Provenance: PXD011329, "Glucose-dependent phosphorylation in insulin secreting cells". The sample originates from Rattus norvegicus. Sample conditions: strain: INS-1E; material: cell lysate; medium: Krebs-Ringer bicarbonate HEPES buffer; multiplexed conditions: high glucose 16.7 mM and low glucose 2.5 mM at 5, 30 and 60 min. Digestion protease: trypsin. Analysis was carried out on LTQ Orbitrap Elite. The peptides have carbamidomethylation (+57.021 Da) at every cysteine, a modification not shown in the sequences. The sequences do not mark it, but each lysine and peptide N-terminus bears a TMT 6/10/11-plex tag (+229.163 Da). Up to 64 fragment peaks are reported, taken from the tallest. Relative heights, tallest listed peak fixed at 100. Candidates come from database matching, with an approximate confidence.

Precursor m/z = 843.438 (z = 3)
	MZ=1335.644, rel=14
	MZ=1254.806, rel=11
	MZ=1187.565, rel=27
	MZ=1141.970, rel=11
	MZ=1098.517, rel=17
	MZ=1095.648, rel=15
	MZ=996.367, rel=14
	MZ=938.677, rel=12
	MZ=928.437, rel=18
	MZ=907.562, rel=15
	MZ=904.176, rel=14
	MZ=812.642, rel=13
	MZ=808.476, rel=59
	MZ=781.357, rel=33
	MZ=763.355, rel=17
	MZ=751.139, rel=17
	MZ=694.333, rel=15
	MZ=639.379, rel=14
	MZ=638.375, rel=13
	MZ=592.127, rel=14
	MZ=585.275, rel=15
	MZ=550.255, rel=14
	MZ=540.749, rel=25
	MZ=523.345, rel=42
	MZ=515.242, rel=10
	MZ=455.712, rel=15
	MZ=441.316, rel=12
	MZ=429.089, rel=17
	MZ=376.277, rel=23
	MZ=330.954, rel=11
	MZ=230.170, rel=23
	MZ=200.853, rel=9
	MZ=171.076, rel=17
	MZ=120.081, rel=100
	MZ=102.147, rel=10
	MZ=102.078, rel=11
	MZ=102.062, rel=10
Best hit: YADDSFTSAFVSTVGIDFK
Reliability: 99%
Modifications: only the fixed ones | Species: Rattus norvegicus
Assigned peaks: [(376.28, "y1"), (523.35, "y2"), (638.38, "y3"), (808.48, "y5"), (907.56, "y6"), (1095.65, "y8"), (694.33, "b4"), (781.36, "b5"), (928.44, "b6"), (1187.57, "b9"), (763.36, "b5-H2O"), (1098.52, "b8-H2O"), (120.08, "imm. F"), (230.17, "intact tag")]